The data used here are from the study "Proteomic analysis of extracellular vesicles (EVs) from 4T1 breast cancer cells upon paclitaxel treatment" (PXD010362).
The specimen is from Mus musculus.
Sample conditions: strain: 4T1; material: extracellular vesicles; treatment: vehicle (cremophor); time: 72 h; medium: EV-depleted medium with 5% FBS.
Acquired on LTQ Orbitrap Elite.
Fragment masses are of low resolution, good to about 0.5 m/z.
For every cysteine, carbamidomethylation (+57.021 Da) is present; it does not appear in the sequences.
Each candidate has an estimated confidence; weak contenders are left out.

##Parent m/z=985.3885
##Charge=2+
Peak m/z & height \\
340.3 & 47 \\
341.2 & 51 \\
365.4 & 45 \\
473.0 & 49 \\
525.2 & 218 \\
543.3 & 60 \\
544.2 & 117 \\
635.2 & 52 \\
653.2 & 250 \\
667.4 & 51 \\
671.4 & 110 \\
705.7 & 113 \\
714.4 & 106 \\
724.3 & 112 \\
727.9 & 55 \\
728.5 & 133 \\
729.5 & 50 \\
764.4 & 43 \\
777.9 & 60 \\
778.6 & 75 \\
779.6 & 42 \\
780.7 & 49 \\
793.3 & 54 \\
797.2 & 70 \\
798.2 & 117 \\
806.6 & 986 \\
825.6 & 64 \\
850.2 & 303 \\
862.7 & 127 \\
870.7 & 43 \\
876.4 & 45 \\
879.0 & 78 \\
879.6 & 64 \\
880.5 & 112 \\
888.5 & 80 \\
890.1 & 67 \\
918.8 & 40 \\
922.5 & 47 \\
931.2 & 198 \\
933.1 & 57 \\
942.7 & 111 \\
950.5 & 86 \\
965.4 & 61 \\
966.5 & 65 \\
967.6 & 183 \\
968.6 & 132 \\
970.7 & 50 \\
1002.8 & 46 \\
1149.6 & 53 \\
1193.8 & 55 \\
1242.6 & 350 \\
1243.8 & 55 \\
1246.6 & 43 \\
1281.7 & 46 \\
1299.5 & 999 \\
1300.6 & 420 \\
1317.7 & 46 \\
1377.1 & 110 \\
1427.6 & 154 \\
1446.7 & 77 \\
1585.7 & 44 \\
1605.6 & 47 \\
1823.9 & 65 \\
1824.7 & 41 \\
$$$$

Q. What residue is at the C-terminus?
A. K, lysine.

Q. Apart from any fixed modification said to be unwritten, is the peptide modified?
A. Yes. The peptide carries the following: ammonia loss on the N-terminus.

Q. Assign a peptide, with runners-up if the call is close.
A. (-nh3)-QCSPSQGPCCTAQCAFK (0.99)

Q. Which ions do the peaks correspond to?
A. 1299.5 (y11), 806.6 (y14++), 1300.6 (y11 iso1), 1242.6 (y10), 850.2 (y15++), 653.2 (y5 or b6-H2O), 525.2 (y4 or b5-H2O), 967.6 (y8-H2O or b9-H2O), 1427.6 (y12), 728.5 (b7), 724.3 (y6), 671.4 (b6), 714.4 (y12++), 1823.9 (b16), 825.6 (y7), 543.3 (b5), 635.2 (y5-H2O), 341.2 (b3-H2O), 729.5 (b7 iso1), 1605.6 (b14), 1281.7 (y11-H2O), 1317.7 (b12), 365.4 (y3), 1246.6 (b11)

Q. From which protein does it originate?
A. Disintegrin and metalloproteinase domain-containing protein 10 (Adam10, O35598), residues 503 to 519.